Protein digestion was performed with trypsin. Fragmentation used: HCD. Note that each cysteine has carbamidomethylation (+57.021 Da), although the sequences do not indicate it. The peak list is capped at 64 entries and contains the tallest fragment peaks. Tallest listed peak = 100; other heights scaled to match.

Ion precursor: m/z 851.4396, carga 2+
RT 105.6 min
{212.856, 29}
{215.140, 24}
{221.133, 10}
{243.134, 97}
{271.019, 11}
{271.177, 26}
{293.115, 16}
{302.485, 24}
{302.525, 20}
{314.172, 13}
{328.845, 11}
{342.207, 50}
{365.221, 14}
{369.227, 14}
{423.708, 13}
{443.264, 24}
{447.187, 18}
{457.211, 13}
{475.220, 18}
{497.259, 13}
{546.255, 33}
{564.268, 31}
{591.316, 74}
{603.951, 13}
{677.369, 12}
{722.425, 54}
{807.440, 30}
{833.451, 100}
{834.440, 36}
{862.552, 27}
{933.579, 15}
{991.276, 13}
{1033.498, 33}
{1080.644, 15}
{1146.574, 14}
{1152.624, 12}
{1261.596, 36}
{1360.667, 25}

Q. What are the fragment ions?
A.
m/z 365.221: y3
m/z 591.316: y5
m/z 1033.498: y9
m/z 1146.574: y10
m/z 1261.596: y11
m/z 1360.667: y12
m/z 243.134: b2
m/z 342.207: b3
m/z 215.140: a2
m/z 314.172: int(VVD)

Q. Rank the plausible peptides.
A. IEVVDINDNVPEFAK
Estimated confidence: firm
Could also be: nothing close

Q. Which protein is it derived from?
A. Protocadherin beta-2 (PCDHB2, Q9Y5E7), residues 232 to 246.

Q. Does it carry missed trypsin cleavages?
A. Zero missed sites.

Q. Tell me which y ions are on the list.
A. y3, y5, y9, y10, y11 and y12.

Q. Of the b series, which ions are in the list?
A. b2 and b3.